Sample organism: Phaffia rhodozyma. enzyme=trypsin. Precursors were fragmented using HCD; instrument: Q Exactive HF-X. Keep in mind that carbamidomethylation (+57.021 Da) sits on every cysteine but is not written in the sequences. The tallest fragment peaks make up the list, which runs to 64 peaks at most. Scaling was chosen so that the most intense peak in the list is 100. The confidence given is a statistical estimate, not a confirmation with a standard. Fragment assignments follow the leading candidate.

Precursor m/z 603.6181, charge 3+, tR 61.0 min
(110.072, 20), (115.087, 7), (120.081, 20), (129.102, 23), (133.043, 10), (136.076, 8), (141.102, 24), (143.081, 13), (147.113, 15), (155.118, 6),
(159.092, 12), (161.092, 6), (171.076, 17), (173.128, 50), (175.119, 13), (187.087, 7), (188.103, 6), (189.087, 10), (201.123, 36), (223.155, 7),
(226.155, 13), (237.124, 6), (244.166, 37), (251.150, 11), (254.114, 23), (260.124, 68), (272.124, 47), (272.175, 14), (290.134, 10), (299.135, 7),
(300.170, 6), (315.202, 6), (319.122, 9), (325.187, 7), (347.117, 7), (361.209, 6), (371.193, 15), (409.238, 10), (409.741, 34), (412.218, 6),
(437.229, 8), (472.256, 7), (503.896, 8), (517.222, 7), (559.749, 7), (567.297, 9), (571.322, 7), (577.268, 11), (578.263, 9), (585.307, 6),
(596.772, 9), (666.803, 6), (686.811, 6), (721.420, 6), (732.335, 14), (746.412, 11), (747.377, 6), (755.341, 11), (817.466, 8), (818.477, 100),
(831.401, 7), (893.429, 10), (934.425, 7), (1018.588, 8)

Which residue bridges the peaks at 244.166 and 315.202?
The residue mass of alanine (A) is 71.037, which matches the gap of 71.036.

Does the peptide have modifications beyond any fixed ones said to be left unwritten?
Negative.

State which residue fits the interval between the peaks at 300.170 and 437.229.
Taking the difference yields 137.059, in agreement with histidine (H), residue mass 137.059.

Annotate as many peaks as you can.
147.113 y1+, 244.166 y2+, 315.202 y3+, 732.335 y7+, 831.401 y8+, 686.811 y12++, 755.341 y13++, 503.896 y13+++, 300.170 b2+, 437.229 b3+, 596.772 b9++, 129.102 y1-H2O+, 226.155 y2-H2O+, 272.175 a2+, 409.238 a3+, 110.072 imm. H, 133.043 imm. C(cam), 159.092 imm. W

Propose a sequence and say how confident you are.
LWHLMHCVDACAAPK
Posterior probability: 0.99